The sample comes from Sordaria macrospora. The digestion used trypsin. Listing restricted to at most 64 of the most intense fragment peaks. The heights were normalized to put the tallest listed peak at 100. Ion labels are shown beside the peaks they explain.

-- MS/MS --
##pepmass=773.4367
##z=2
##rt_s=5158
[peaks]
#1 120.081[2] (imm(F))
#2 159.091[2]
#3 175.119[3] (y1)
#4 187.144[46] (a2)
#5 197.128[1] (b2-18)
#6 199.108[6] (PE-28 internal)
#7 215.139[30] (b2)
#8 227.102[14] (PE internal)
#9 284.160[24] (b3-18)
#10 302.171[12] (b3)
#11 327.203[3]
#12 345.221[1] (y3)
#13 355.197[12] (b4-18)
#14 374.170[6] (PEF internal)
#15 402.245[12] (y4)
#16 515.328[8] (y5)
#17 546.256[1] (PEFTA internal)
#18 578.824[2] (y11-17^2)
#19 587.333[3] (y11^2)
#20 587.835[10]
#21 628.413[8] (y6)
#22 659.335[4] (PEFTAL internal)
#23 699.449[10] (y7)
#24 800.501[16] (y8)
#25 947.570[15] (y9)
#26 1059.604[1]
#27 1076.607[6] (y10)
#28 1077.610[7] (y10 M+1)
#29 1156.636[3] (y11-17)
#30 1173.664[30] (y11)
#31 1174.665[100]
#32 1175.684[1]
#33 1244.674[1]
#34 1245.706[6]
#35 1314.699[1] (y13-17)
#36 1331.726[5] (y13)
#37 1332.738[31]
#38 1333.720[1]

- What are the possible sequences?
  TLSAPEFTALIGGLR
How sure: very strong, 99%

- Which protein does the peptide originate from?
  Catalase-peroxidase (katG, A0A8S8ZXI8), residues 582 to 596.

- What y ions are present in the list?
  y1, y3, y4, y5, y6, y7, y8, y9, y10, y11 and y13.

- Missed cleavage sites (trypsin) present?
  Zero.

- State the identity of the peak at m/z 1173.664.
  The ion observed at m/z 1173.664 is y11. It represents the last 11 residues (PEFTALIGGLR), charge 1+.